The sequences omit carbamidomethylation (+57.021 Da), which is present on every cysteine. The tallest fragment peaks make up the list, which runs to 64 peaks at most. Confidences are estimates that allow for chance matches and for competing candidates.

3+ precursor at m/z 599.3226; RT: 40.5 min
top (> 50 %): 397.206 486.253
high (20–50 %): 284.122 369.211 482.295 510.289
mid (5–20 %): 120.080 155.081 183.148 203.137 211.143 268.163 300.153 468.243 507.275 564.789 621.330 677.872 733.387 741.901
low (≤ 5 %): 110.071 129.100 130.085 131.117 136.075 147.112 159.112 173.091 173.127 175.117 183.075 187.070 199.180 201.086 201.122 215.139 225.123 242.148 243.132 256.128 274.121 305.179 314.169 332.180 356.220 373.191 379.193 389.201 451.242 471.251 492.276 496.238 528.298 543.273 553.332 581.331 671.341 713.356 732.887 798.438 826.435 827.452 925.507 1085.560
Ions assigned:
173.091: a2
175.117: y1
183.075: b2-18
201.086: b2
314.169: b3
507.275: y9^2+
564.789: y10^2+
621.330: y11^2+
671.341: y6
677.872: y12^2+
733.387: y13-17^2+
741.901: y13^2+
798.438: y14^2+
What it could be:
1. EALQLLDSVRPEAQAR, probability 0.90
Precursor mass error: -7.1 ppm
Cleavages seen: 8 of 15
Protein: Separin (ESPL1, Q14674)
Protein positions: 655-670
Organism: Homo sapiens
Measured neutral mass: 1794.946 Da

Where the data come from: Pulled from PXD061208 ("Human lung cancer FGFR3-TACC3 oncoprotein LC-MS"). The analysed material came from Homo sapiens. Sample details: strain: A549; material: cell lysate immunoprecipitate; extract: anti-FLAG immunoprecipitation. The sample was digested using trypsin. These are HCD spectra acquired on Orbitrap Exploris 480.